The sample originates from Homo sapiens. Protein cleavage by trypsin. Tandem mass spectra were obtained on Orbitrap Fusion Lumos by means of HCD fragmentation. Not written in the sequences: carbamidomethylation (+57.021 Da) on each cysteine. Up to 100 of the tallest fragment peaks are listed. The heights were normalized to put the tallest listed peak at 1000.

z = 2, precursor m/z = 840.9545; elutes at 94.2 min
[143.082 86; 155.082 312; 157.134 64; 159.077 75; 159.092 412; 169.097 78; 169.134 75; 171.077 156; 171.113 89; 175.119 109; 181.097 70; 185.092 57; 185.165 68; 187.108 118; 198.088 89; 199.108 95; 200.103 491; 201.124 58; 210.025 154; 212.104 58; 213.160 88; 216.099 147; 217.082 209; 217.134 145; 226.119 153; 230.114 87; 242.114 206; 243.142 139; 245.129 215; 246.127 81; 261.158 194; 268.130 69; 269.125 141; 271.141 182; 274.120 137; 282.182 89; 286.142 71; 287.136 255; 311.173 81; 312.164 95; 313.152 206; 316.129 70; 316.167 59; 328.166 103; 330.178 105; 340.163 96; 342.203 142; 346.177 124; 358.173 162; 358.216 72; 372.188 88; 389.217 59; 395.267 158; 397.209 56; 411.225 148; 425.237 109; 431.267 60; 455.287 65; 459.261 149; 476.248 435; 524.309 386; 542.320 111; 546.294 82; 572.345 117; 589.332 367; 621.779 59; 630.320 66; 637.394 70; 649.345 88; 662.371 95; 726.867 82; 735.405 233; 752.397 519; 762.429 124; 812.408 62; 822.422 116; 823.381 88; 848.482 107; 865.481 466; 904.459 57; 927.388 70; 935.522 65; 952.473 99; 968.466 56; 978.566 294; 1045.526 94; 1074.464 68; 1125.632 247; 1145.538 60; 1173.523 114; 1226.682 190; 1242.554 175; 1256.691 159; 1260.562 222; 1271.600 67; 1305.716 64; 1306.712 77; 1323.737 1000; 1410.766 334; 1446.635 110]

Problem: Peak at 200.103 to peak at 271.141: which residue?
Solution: Here the gap is 71.038, a match for alanine (A) with its residue mass of 71.037.

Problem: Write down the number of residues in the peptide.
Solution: 16 residues.

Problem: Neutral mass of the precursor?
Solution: 1679.894 Da, i.e. (m/z − 1.00728) × 2.

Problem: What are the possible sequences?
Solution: GAAASPTFLLYLSQNK
Confidence in the match: near certain, 99%

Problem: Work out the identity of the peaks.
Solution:
y11	1323.74
y6	752.40
b3	200.10
y7	865.48
y4	476.25
y5	589.33
y12	1410.77
y8	978.57
y9	1125.63
y2	261.16
y10	1226.68
b4	271.14
b5	358.17
int. PTFL	459.26
int. PTF	346.18
int. PTFLL	572.35
a5	330.18
int. PTF-H2O	328.17
b5-H2O	340.16
y11^2	662.37
y3-NH3	372.19
int. AAS	230.11
y11-NH3	1306.71
int. SPT	286.14
int. SPT-H2O	268.13
y11-H2O	1305.72
y3	389.22
int. AAS-H2O	212.10

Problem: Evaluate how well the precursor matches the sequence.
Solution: Calculation gives m/z 840.9514, hence an error of +3.7 ppm.

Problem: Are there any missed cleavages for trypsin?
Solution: Zero.

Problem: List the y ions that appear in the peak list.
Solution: y2, y3, y4, y5, y6, y7, y8, y9, y10, y11 and y12.

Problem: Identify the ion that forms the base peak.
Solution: m/z 1323.737 = y11; the last 11 residues (PTFLLYLSQNK), charge 1+.